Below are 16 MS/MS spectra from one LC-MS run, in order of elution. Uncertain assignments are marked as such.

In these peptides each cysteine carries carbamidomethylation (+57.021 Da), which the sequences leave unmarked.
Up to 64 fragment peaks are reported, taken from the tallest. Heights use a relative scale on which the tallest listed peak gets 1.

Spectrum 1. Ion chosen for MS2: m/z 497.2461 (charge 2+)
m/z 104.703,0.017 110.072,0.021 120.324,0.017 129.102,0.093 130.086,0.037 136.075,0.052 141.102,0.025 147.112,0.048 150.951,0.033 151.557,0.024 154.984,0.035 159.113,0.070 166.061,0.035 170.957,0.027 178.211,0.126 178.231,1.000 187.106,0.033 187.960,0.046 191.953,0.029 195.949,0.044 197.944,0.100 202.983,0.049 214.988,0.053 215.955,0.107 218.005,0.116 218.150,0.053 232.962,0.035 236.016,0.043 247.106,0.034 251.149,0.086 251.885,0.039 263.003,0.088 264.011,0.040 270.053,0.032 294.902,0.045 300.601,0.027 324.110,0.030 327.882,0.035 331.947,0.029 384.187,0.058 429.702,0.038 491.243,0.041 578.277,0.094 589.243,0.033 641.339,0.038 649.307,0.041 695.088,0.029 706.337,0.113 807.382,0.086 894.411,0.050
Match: KESSAASDAK
Probability: 70%
Other contenders: VSKESGSGDK, 10%
More than one sequence is compatible with the scan.
Peak annotations, taking the likeliest candidate:
m/z 104.703,0.017 [unassigned] 110.072,0.021 [unassigned] 120.324,0.017 [unassigned] 129.102,0.093 [y1-H2O] 130.086,0.037 [y1-NH3] 136.075,0.052 [unassigned] 141.102,0.025 [unassigned] 147.112,0.048 [y1] 150.951,0.033 [unassigned] 151.557,0.024 [unassigned] 154.984,0.035 [unassigned] 159.113,0.070 [unassigned] 166.061,0.035 [unassigned] 170.957,0.027 [unassigned] 178.211,0.126 [unassigned] 178.231,1.000 [unassigned] 187.106,0.033 [unassigned] 187.960,0.046 [unassigned] 191.953,0.029 [unassigned] 195.949,0.044 [unassigned] 197.944,0.100 [unassigned] 202.983,0.049 [unassigned] 214.988,0.053 [unassigned] 215.955,0.107 [unassigned] 218.005,0.116 [unassigned] 218.150,0.053 [y2] 232.962,0.035 [unassigned] 236.016,0.043 [unassigned] 247.106,0.034 [unassigned] 251.149,0.086 [unassigned] 251.885,0.039 [unassigned] 263.003,0.088 [unassigned] 264.011,0.040 [unassigned] 270.053,0.032 [unassigned] 294.902,0.045 [unassigned] 300.601,0.027 [unassigned] 324.110,0.030 [unassigned] 327.882,0.035 [unassigned] 331.947,0.029 [unassigned] 384.187,0.058 [unassigned] 429.702,0.038 [unassigned] 491.243,0.041 [y5] 578.277,0.094 [unassigned] 589.243,0.033 [unassigned] 641.339,0.038 [unassigned] 649.307,0.041 [y7] 695.088,0.029 [unassigned] 706.337,0.113 [unassigned] 807.382,0.086 [unassigned] 894.411,0.050 [unassigned]

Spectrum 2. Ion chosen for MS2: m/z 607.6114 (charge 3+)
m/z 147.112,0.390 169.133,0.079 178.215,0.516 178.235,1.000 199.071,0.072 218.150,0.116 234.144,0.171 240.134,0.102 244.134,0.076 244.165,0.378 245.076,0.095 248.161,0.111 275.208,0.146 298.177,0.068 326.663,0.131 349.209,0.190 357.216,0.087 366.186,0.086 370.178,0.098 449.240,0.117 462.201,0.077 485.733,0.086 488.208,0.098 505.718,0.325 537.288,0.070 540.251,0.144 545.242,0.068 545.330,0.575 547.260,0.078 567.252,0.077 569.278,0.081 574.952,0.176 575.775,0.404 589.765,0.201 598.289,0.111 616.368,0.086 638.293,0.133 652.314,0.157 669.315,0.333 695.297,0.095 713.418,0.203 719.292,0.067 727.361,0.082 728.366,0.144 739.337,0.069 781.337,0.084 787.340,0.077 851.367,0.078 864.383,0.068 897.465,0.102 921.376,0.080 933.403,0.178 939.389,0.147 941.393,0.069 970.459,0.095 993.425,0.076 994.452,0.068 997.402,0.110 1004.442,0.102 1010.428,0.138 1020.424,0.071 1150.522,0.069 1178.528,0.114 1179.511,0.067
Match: EILYTASCGSSYGGPMK
Probability: 25%
Peak annotations:
m/z 147.112,0.390 [y1] 169.133,0.079 [unassigned] 178.215,0.516 [unassigned] 178.235,1.000 [unassigned] 199.071,0.072 [unassigned] 218.150,0.116 [unassigned] 234.144,0.171 [unassigned] 240.134,0.102 [unassigned] 244.134,0.076 [unassigned] 244.165,0.378 [unassigned] 245.076,0.095 [unassigned] 248.161,0.111 [unassigned] 275.208,0.146 [unassigned] 298.177,0.068 [unassigned] 326.663,0.131 [y6++] 349.209,0.190 [unassigned] 357.216,0.087 [unassigned] 366.186,0.086 [unassigned] 370.178,0.098 [y7++] 449.240,0.117 [unassigned] 462.201,0.077 [unassigned] 485.733,0.086 [unassigned] 488.208,0.098 [unassigned] 505.718,0.325 [unassigned] 537.288,0.070 [unassigned] 540.251,0.144 [unassigned] 545.242,0.068 [unassigned] 545.330,0.575 [unassigned] 547.260,0.078 [unassigned] 567.252,0.077 [unassigned] 569.278,0.081 [unassigned] 574.952,0.176 [unassigned] 575.775,0.404 [unassigned] 589.765,0.201 [unassigned] 598.289,0.111 [unassigned] 616.368,0.086 [unassigned] 638.293,0.133 [unassigned] 652.314,0.157 [y6] 669.315,0.333 [unassigned] 695.297,0.095 [unassigned] 713.418,0.203 [unassigned] 719.292,0.067 [unassigned] 727.361,0.082 [unassigned] 728.366,0.144 [unassigned] 739.337,0.069 [y7] 781.337,0.084 [y15-NH3++] 787.340,0.077 [unassigned] 851.367,0.078 [unassigned] 864.383,0.068 [unassigned] 897.465,0.102 [unassigned] 921.376,0.080 [unassigned] 933.403,0.178 [unassigned] 939.389,0.147 [unassigned] 941.393,0.069 [unassigned] 970.459,0.095 [unassigned] 993.425,0.076 [unassigned] 994.452,0.068 [unassigned] 997.402,0.110 [unassigned] 1004.442,0.102 [unassigned] 1010.428,0.138 [unassigned] 1020.424,0.071 [unassigned] 1150.522,0.069 [unassigned] 1178.528,0.114 [unassigned] 1179.511,0.067 [unassigned]

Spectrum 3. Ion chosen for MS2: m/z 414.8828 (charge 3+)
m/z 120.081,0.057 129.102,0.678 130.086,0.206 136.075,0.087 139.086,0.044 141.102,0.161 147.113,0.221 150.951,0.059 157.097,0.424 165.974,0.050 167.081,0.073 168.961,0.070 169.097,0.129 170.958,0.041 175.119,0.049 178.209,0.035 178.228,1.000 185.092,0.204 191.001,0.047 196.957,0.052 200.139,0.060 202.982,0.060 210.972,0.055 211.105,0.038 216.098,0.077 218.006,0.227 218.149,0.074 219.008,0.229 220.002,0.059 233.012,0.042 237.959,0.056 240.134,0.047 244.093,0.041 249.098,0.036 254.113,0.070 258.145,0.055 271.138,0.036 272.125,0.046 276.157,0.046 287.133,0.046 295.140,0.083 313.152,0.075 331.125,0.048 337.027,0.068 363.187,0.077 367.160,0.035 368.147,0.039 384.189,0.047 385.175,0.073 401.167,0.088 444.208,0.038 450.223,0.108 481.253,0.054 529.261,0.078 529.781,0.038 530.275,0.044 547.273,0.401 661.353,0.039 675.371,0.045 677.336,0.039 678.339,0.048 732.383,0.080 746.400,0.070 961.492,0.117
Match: KGIEHHHQEK
Probability: 85%
Peak annotations:
m/z 120.081,0.057 [unassigned] 129.102,0.678 [y1-H2O] 130.086,0.206 [y1-NH3] 136.075,0.087 [unassigned] 139.086,0.044 [unassigned] 141.102,0.161 [b3-H2O++] 147.113,0.221 [y1] 150.951,0.059 [unassigned] 157.097,0.424 [unassigned] 165.974,0.050 [unassigned] 167.081,0.073 [unassigned] 168.961,0.070 [unassigned] 169.097,0.129 [b2-NH3] 170.958,0.041 [unassigned] 175.119,0.049 [unassigned] 178.209,0.035 [unassigned] 178.228,1.000 [unassigned] 185.092,0.204 [unassigned] 191.001,0.047 [unassigned] 196.957,0.052 [unassigned] 200.139,0.060 [unassigned] 202.982,0.060 [unassigned] 210.972,0.055 [unassigned] 211.105,0.038 [unassigned] 216.098,0.077 [unassigned] 218.006,0.227 [unassigned] 218.149,0.074 [unassigned] 219.008,0.229 [unassigned] 220.002,0.059 [unassigned] 233.012,0.042 [unassigned] 237.959,0.056 [unassigned] 240.134,0.047 [unassigned] 244.093,0.041 [unassigned] 249.098,0.036 [unassigned] 254.113,0.070 [unassigned] 258.145,0.055 [y2-H2O] 271.138,0.036 [y4++] 272.125,0.046 [unassigned] 276.157,0.046 [y2] 287.133,0.046 [unassigned] 295.140,0.083 [unassigned] 313.152,0.075 [unassigned] 331.125,0.048 [unassigned] 337.027,0.068 [unassigned] 363.187,0.077 [unassigned] 367.160,0.035 [unassigned] 368.147,0.039 [unassigned] 384.189,0.047 [unassigned] 385.175,0.073 [unassigned] 401.167,0.088 [unassigned] 444.208,0.038 [unassigned] 450.223,0.108 [unassigned] 481.253,0.054 [unassigned] 529.261,0.078 [y8++] 529.781,0.038 [unassigned] 530.275,0.044 [unassigned] 547.273,0.401 [unassigned] 661.353,0.039 [unassigned] 675.371,0.045 [unassigned] 677.336,0.039 [unassigned] 678.339,0.048 [y5] 732.383,0.080 [unassigned] 746.400,0.070 [unassigned] 961.492,0.117 [unassigned]

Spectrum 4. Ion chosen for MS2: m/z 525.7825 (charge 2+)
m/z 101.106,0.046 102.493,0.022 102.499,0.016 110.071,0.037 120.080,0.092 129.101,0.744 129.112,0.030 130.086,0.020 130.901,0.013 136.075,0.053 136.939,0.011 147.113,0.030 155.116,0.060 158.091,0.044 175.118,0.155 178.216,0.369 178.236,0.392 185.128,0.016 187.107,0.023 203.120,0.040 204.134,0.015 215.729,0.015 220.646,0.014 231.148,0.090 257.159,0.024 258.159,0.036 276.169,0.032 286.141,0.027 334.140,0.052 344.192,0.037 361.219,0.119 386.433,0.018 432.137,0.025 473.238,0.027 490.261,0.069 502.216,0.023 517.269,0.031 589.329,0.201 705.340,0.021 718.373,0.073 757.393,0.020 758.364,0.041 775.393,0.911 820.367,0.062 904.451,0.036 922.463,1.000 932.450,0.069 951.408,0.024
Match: KFDVNKDGK
Probability: 70%
Peak annotations:
m/z 101.106,0.046 [a1] 102.493,0.022 [unassigned] 102.499,0.016 [unassigned] 110.071,0.037 [unassigned] 120.080,0.092 [imm F] 129.101,0.744 [y1-H2O] 129.112,0.030 [unassigned] 130.086,0.020 [y1-NH3] 130.901,0.013 [unassigned] 136.075,0.053 [unassigned] 136.939,0.011 [unassigned] 147.113,0.030 [y1] 155.116,0.060 [unassigned] 158.091,0.044 [unassigned] 175.118,0.155 [unassigned] 178.216,0.369 [unassigned] 178.236,0.392 [unassigned] 185.128,0.016 [unassigned] 187.107,0.023 [y2-NH3] 203.120,0.040 [unassigned] 204.134,0.015 [y2] 215.729,0.015 [unassigned] 220.646,0.014 [unassigned] 231.148,0.090 [unassigned] 257.159,0.024 [unassigned] 258.159,0.036 [b2-H2O] 276.169,0.032 [b2] 286.141,0.027 [unassigned] 334.140,0.052 [unassigned] 344.192,0.037 [unassigned] 361.219,0.119 [unassigned] 386.433,0.018 [unassigned] 432.137,0.025 [unassigned] 473.238,0.027 [b4-NH3] 490.261,0.069 [b4] 502.216,0.023 [unassigned] 517.269,0.031 [precursor-NH3++] 589.329,0.201 [unassigned] 705.340,0.021 [unassigned] 718.373,0.073 [unassigned] 757.393,0.020 [unassigned] 758.364,0.041 [y7-NH3] 775.393,0.911 [y7] 820.367,0.062 [unassigned] 904.451,0.036 [b8] 922.463,1.000 [y8] 932.450,0.069 [unassigned] 951.408,0.024 [unassigned]

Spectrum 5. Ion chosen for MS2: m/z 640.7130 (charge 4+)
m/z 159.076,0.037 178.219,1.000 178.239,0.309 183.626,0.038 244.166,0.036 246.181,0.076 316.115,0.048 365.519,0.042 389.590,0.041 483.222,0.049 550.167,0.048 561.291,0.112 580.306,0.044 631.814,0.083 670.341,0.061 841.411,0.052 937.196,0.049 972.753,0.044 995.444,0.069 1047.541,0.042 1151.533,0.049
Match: no peptide assigned

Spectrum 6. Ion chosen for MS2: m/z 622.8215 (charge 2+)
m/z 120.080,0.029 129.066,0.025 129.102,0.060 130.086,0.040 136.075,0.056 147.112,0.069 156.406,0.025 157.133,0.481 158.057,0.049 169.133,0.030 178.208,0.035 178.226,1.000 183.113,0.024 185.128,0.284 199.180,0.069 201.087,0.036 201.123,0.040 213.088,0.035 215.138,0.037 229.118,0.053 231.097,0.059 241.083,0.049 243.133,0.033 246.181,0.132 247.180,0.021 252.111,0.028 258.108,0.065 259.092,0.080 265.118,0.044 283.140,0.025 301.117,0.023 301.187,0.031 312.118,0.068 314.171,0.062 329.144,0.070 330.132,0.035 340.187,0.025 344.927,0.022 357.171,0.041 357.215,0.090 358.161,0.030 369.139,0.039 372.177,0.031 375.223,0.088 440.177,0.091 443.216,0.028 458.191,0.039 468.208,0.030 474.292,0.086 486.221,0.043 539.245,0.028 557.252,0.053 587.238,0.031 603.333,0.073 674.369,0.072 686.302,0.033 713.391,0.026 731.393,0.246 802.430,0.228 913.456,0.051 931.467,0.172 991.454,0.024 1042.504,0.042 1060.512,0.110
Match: unidentified

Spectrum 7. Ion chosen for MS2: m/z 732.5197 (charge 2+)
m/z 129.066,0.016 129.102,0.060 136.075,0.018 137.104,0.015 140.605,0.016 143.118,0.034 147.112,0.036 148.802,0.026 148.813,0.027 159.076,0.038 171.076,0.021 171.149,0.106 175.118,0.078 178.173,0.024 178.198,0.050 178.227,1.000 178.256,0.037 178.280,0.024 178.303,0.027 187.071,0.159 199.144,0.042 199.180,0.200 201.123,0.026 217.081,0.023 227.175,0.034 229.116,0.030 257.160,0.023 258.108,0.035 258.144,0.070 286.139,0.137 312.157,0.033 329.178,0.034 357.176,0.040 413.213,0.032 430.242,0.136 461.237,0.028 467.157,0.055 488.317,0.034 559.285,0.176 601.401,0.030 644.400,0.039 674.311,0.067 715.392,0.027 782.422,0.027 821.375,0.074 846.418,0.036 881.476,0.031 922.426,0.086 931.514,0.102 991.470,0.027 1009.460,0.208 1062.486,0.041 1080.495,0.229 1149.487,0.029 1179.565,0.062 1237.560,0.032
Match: not identified

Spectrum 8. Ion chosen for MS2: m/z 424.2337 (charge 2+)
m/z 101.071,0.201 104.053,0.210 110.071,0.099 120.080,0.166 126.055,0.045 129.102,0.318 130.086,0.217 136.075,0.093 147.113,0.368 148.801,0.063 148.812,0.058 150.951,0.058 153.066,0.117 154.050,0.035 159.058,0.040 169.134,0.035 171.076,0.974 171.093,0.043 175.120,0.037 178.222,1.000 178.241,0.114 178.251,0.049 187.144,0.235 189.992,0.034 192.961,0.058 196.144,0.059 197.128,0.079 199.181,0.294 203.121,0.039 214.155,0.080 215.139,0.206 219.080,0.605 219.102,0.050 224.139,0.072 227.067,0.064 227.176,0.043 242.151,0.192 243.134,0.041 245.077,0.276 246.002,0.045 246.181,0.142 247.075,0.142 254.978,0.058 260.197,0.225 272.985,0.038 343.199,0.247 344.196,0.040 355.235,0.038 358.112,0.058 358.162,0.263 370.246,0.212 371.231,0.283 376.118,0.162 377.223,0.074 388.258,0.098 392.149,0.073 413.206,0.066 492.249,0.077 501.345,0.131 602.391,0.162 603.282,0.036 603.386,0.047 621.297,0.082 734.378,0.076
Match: LLEDMVK
Probability: 95%
Peak annotations:
m/z 101.071,0.201 [unassigned] 104.053,0.210 [imm M] 110.071,0.099 [unassigned] 120.080,0.166 [unassigned] 126.055,0.045 [unassigned] 129.102,0.318 [y1-H2O] 130.086,0.217 [y1-NH3] 136.075,0.093 [unassigned] 147.113,0.368 [y1] 148.801,0.063 [unassigned] 148.812,0.058 [unassigned] 150.951,0.058 [unassigned] 153.066,0.117 [unassigned] 154.050,0.035 [unassigned] 159.058,0.040 [unassigned] 169.134,0.035 [unassigned] 171.076,0.974 [unassigned] 171.093,0.043 [unassigned] 175.120,0.037 [unassigned] 178.222,1.000 [unassigned] 178.241,0.114 [unassigned] 178.251,0.049 [unassigned] 187.144,0.235 [unassigned] 189.992,0.034 [unassigned] 192.961,0.058 [unassigned] 196.144,0.059 [unassigned] 197.128,0.079 [unassigned] 199.181,0.294 [a2] 203.121,0.039 [unassigned] 214.155,0.080 [unassigned] 215.139,0.206 [unassigned] 219.080,0.605 [unassigned] 219.102,0.050 [unassigned] 224.139,0.072 [unassigned] 227.067,0.064 [unassigned] 227.176,0.043 [b2] 242.151,0.192 [unassigned] 243.134,0.041 [unassigned] 245.077,0.276 [unassigned] 246.002,0.045 [unassigned] 246.181,0.142 [y2] 247.075,0.142 [unassigned] 254.978,0.058 [unassigned] 260.197,0.225 [unassigned] 272.985,0.038 [unassigned] 343.199,0.247 [unassigned] 344.196,0.040 [unassigned] 355.235,0.038 [unassigned] 358.112,0.058 [unassigned] 358.162,0.263 [unassigned] 370.246,0.212 [unassigned] 371.231,0.283 [unassigned] 376.118,0.162 [unassigned] 377.223,0.074 [y3] 388.258,0.098 [unassigned] 392.149,0.073 [unassigned] 413.206,0.066 [unassigned] 492.249,0.077 [y4] 501.345,0.131 [unassigned] 602.391,0.162 [unassigned] 603.282,0.036 [y5-H2O] 603.386,0.047 [unassigned] 621.297,0.082 [y5] 734.378,0.076 [y6]

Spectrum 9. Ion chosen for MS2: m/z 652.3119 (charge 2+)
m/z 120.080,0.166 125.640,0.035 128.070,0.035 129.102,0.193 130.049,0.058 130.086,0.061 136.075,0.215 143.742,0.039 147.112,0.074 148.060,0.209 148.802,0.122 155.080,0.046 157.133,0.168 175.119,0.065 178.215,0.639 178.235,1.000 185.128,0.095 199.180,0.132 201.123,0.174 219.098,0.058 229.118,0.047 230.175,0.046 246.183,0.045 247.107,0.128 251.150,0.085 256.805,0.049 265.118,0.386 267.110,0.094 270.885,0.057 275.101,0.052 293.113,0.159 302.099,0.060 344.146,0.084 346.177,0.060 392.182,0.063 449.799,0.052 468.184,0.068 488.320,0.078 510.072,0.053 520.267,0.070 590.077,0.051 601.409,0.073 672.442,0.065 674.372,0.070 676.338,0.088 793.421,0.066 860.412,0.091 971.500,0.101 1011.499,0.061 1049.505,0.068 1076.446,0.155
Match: EYVLLHENSAE
Probability: 55%
Peak annotations:
m/z 120.080,0.166 [unassigned] 125.640,0.035 [unassigned] 128.070,0.035 [unassigned] 129.102,0.193 [unassigned] 130.049,0.058 [y1-H2O] 130.086,0.061 [unassigned] 136.075,0.215 [imm Y] 143.742,0.039 [unassigned] 147.112,0.074 [unassigned] 148.060,0.209 [y1] 148.802,0.122 [unassigned] 155.080,0.046 [unassigned] 157.133,0.168 [unassigned] 175.119,0.065 [unassigned] 178.215,0.639 [unassigned] 178.235,1.000 [unassigned] 185.128,0.095 [unassigned] 199.180,0.132 [unassigned] 201.123,0.174 [unassigned] 219.098,0.058 [y2] 229.118,0.047 [unassigned] 230.175,0.046 [unassigned] 246.183,0.045 [unassigned] 247.107,0.128 [unassigned] 251.150,0.085 [unassigned] 256.805,0.049 [unassigned] 265.118,0.386 [a2] 267.110,0.094 [unassigned] 270.885,0.057 [unassigned] 275.101,0.052 [b2-H2O] 293.113,0.159 [b2] 302.099,0.060 [unassigned] 344.146,0.084 [unassigned] 346.177,0.060 [unassigned] 392.182,0.063 [b3] 449.799,0.052 [unassigned] 468.184,0.068 [HENS internal] 488.320,0.078 [unassigned] 510.072,0.053 [unassigned] 520.267,0.070 [unassigned] 590.077,0.051 [unassigned] 601.409,0.073 [unassigned] 672.442,0.065 [unassigned] 674.372,0.070 [unassigned] 676.338,0.088 [unassigned] 793.421,0.066 [unassigned] 860.412,0.091 [unassigned] 971.500,0.101 [unassigned] 1011.499,0.061 [unassigned] 1049.505,0.068 [unassigned] 1076.446,0.155 [unassigned]

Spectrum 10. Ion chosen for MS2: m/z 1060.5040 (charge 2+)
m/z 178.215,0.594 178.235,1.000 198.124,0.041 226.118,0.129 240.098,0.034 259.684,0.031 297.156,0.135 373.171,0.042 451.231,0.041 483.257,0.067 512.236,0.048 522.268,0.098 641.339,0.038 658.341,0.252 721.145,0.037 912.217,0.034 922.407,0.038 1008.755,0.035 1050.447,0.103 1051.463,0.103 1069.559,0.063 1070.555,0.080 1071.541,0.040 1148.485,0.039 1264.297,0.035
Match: unknown

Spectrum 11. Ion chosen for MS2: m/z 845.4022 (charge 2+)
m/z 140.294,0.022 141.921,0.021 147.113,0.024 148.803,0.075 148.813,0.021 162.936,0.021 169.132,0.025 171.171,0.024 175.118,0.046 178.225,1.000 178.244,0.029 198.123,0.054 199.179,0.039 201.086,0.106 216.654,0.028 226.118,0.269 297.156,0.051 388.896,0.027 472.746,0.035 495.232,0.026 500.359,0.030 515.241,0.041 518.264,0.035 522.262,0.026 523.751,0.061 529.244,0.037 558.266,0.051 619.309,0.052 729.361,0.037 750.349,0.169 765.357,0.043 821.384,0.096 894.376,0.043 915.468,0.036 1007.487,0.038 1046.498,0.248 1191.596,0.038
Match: no peptide assigned

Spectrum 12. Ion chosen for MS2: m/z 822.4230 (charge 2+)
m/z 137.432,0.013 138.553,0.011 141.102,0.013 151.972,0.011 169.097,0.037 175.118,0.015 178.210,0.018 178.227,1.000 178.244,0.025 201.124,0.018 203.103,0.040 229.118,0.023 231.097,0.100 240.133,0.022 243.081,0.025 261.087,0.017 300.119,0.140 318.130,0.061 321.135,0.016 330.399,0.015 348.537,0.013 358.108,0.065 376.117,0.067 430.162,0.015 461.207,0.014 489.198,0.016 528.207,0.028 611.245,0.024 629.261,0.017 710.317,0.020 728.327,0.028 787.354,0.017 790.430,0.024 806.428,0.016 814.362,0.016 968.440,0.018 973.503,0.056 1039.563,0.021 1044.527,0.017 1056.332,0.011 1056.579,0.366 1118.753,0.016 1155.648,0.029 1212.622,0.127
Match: EMDLVPSGQQLSLAR
Probability: 70%
Peak annotations:
m/z 137.432,0.013 [unassigned] 138.553,0.011 [unassigned] 141.102,0.013 [unassigned] 151.972,0.011 [unassigned] 169.097,0.037 [unassigned] 175.118,0.015 [y1] 178.210,0.018 [unassigned] 178.227,1.000 [unassigned] 178.244,0.025 [unassigned] 201.124,0.018 [unassigned] 203.103,0.040 [unassigned] 229.118,0.023 [unassigned] 231.097,0.100 [unassigned] 240.133,0.022 [unassigned] 243.081,0.025 [b2-H2O] 261.087,0.017 [b2] 300.119,0.140 [unassigned] 318.130,0.061 [unassigned] 321.135,0.016 [unassigned] 330.399,0.015 [unassigned] 348.537,0.013 [unassigned] 358.108,0.065 [b3-H2O] 376.117,0.067 [b3] 430.162,0.015 [unassigned] 461.207,0.014 [a4] 489.198,0.016 [b4] 528.207,0.028 [unassigned] 611.245,0.024 [unassigned] 629.261,0.017 [unassigned] 710.317,0.020 [unassigned] 728.327,0.028 [unassigned] 787.354,0.017 [unassigned] 790.430,0.024 [unassigned] 806.428,0.016 [unassigned] 814.362,0.016 [unassigned] 968.440,0.018 [unassigned] 973.503,0.056 [unassigned] 1039.563,0.021 [y10-NH3] 1044.527,0.017 [unassigned] 1056.332,0.011 [unassigned] 1056.579,0.366 [y10] 1118.753,0.016 [unassigned] 1155.648,0.029 [y11] 1212.622,0.127 [unassigned]

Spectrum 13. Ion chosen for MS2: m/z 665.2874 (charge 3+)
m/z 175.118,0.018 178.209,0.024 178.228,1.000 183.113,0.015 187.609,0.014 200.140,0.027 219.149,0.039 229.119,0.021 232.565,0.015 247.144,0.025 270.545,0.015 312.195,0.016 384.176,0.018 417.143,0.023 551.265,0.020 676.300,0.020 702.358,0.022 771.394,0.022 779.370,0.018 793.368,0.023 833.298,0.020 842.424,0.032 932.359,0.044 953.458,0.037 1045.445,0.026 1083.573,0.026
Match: none found

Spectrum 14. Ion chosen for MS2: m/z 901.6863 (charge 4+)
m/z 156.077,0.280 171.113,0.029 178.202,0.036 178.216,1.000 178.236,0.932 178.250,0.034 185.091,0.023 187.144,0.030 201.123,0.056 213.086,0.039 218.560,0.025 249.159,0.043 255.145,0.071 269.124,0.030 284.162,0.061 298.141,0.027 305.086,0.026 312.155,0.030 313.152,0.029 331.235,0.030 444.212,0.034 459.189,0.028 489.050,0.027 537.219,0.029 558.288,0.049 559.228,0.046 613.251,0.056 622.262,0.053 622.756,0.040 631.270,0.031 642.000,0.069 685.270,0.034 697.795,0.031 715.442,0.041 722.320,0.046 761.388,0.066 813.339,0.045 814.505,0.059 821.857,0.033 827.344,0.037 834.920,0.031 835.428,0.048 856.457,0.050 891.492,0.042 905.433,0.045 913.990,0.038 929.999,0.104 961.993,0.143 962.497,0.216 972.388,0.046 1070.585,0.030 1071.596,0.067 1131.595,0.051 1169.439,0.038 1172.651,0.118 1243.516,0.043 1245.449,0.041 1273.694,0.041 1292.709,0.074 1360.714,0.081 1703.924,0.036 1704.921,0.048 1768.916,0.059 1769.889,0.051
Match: not identified

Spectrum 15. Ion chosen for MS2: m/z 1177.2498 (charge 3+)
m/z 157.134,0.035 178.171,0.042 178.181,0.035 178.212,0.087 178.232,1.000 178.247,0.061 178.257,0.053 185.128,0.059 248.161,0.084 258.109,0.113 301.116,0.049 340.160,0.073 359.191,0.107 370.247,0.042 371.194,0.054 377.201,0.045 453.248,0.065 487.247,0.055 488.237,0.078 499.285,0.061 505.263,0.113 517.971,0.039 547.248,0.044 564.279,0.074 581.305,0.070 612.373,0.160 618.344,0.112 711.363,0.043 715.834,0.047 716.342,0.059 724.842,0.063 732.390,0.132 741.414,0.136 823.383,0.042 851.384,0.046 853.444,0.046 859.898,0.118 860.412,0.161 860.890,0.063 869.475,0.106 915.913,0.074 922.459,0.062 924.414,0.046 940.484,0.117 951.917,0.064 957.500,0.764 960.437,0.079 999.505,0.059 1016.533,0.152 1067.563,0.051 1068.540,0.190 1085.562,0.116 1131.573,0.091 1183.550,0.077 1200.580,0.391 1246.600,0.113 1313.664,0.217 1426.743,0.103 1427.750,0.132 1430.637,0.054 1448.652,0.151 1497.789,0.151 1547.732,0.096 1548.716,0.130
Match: unassigned

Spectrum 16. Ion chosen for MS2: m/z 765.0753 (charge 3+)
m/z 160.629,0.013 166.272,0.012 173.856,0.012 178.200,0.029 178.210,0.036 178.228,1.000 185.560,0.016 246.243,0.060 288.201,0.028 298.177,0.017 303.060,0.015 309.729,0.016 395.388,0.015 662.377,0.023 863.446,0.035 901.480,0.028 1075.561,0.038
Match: KISEYEIIEIAENVCNLKK
Probability: 60%
Peak annotations:
m/z 160.629,0.013 [unassigned] 166.272,0.012 [unassigned] 173.856,0.012 [unassigned] 178.200,0.029 [unassigned] 178.210,0.036 [unassigned] 178.228,1.000 [unassigned] 185.560,0.016 [unassigned] 246.243,0.060 [unassigned] 288.201,0.028 [unassigned] 298.177,0.017 [unassigned] 303.060,0.015 [unassigned] 309.729,0.016 [unassigned] 395.388,0.015 [unassigned] 662.377,0.023 [y5] 863.446,0.035 [b7] 901.480,0.028 [unassigned] 1075.561,0.038 [y9]

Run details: Organism of origin: Arabidopsis thaliana. Sample conditions: strain: Col-0; method: IP-MS, 140 min gradient, Orbitrap. Protein cleavage by trypsin. The experiment used HCD for fragmentation.